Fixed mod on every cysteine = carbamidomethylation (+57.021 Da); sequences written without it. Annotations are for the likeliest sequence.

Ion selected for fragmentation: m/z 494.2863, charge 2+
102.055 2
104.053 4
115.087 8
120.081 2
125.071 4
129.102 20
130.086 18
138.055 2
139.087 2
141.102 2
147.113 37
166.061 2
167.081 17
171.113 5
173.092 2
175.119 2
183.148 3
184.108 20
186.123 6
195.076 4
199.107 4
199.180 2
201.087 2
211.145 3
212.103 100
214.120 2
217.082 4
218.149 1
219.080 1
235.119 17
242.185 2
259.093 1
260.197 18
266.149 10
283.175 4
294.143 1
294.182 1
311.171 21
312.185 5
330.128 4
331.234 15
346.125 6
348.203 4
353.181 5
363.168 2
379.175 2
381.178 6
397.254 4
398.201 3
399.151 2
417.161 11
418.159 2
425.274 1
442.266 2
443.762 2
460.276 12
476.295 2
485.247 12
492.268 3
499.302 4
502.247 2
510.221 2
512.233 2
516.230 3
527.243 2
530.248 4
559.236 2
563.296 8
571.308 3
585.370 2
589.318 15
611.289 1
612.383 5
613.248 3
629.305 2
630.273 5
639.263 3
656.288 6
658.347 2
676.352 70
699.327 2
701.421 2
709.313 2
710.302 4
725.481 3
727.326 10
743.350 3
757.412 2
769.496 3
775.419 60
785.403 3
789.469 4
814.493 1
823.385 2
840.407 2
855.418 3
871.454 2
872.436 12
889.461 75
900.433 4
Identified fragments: 175.119 -> y(1)+, 379.175 -> y(3)+, 563.296 -> y(5)+, 789.469 -> y(7)+, 443.762 -> y(8)++, 199.107 -> b(2)+, 425.274 -> b(4)+, 499.302 -> y(5)-CH4SO+, 612.383 -> y(6)-CH4SO+, 294.182 -> b(3)-H2O+, 171.113 -> a(2)+, 104.053 -> immonium M
Best match: TPLLALGM[Oxidation]R
P(correct): 85%
Runners-up: LARGEEALK as its M+1 isotope, 5%
The evidence is split between these peptides.
Modifications: oxidation on M8; Formula: C43H78N12O12S; Calculated monoisotopic mass: 986.5583 Da; Mass error: -0.2 ppm; Backbone bonds with an ion: 5 of 8; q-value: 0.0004; Observed mass: 986.558 Da; Residues whose order the peaks leave open: A5-L6, G7-M8

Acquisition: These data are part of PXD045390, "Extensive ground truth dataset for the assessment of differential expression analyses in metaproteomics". Digestion enzyme: trypsin. Spectra were recorded on Orbitrap Exploris 480 using HCD fragmentation.